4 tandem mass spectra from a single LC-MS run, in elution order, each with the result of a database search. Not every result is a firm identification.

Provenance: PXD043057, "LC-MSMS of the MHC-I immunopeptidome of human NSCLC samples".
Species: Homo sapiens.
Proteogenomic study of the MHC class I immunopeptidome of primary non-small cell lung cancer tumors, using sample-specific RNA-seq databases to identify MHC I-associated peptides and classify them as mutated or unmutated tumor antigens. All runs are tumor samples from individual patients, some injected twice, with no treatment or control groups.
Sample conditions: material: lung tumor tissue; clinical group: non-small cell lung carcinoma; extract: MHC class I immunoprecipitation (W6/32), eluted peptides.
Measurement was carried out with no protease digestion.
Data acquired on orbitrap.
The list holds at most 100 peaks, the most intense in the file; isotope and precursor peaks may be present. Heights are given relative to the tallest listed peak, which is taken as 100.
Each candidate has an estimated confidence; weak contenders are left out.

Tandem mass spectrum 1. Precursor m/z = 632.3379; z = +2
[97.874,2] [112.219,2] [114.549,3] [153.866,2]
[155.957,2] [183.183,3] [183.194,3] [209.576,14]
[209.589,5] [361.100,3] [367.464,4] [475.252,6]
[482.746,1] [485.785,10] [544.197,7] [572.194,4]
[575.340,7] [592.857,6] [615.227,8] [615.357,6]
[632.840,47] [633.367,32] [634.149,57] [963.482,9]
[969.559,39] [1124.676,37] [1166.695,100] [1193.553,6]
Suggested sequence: unassigned
Measured neutral mass: 1262.661 Da

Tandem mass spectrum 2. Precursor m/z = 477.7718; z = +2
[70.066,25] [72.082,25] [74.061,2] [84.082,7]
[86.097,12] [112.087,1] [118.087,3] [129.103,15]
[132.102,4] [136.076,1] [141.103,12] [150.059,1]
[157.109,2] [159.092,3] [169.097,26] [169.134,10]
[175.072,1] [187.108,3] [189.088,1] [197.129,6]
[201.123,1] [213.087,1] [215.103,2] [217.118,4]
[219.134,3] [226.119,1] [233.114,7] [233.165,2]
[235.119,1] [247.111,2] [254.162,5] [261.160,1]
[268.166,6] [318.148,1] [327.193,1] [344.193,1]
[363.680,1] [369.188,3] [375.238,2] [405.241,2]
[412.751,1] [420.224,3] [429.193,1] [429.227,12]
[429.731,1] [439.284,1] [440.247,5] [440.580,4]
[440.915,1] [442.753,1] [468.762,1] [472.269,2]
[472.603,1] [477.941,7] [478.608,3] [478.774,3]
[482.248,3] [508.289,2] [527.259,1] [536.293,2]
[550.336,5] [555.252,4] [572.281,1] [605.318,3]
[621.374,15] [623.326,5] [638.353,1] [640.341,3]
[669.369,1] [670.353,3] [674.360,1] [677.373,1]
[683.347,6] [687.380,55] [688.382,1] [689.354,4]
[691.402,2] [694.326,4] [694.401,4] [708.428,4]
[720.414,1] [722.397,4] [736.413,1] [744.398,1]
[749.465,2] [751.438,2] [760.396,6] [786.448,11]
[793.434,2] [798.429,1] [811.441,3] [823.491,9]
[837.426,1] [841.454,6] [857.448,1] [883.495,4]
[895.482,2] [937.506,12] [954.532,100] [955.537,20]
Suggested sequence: APVPRSQSL [0.85]
Chemical formula: C41H71N13O13 | Mass error: -0.4 ppm | Matched intensity: 33% | Bond coverage: 5 of 8 | Taxon: Homo sapiens | Measured neutral mass: 953.529 Da | Residues whose order the peaks leave open: P4-Q7
Peak annotations: immonium P 70.07 | immonium V 72.08 | immonium L/I 86.10 | immonium R-NH3 112.09 | y1 132.10 | a2 141.10 | b2 169.10 | y2-H2O 201.12 | y2 219.13 | b3 268.17 | y6 2+ 344.19 | prec-H2O 2+ 468.76 | y6-H2O 669.37 | y6-NH3 670.35 | y6 687.38 | y6 M+1 688.38 | b7 736.41 | y7 786.45 | y8 883.50
Probable second peptide in the scan: RPDGEKKAYVRL [z=3] - b2 254.16 | b3 369.19 | y4 550.34 | b5 555.25 | y5 621.37 | b6 683.35 | y6 749.47 | b7 811.44

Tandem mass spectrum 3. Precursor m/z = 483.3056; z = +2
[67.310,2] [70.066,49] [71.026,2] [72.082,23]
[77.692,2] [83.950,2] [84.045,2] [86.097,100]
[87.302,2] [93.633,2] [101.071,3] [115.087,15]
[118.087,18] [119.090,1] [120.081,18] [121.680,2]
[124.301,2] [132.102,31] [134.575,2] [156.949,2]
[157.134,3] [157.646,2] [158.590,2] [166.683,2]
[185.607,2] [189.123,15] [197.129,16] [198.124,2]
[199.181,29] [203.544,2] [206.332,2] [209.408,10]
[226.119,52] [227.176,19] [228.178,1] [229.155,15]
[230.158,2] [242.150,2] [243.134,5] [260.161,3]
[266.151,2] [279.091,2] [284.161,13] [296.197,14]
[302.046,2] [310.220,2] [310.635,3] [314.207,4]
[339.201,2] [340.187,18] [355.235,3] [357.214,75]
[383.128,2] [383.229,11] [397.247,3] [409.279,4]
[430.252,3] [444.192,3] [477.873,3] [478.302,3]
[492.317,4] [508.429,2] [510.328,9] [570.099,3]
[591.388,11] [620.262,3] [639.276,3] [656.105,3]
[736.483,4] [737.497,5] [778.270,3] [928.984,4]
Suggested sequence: unidentified
Measured neutral mass: 964.597 Da

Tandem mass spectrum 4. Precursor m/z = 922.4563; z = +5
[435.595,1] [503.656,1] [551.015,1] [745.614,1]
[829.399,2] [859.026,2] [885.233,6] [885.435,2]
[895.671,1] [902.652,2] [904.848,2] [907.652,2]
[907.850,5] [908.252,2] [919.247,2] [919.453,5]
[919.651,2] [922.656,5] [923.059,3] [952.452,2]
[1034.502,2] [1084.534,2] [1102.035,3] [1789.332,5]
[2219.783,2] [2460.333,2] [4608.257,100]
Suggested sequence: no confident match
Measured neutral mass: 4607.245 Da